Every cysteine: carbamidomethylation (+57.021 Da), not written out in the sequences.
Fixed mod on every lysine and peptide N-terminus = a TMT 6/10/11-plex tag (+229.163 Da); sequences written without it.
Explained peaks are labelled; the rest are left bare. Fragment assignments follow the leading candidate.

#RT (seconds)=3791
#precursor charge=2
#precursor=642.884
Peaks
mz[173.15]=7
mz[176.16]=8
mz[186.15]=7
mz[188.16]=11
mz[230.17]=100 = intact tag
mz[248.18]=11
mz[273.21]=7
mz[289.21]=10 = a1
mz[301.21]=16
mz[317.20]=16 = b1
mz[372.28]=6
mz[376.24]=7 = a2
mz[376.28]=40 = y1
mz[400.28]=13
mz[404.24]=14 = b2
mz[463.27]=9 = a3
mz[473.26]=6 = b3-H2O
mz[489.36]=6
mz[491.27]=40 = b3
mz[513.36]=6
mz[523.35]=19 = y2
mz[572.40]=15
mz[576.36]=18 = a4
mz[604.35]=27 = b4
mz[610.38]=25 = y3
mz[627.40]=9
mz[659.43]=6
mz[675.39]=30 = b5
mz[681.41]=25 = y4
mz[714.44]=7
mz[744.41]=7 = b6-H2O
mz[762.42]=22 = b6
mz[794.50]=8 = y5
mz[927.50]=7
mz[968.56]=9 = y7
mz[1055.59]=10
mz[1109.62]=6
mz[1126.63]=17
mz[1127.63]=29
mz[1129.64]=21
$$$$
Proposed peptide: SSSIASFK
Match confidence: very strong
Other possibilities: nothing close
Modified residues: only the fixed ones
Calculated monoisotopic mass: 1283.7491 Da
Share of listed intensity explained: 66%
Organism: Mus musculus
Precursor neutral mass: 1283.753 Da
Looks chimeric with: AVLNSPVK (2+, m/z 643.42): 400.28 b2, 513.36 b3, 572.40 y3, 627.40 b4, 659.43 y4, 714.44 b5

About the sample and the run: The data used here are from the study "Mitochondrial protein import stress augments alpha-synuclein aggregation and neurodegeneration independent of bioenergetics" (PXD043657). Organism of origin: Mus musculus. Recorded for this sample: material: spinal cord, Triton X-100 insoluble fraction; extract: 0.5% Triton X-100 insoluble fraction. Digest: trypsin. Note that the instrument was Orbitrap Fusion Lumos.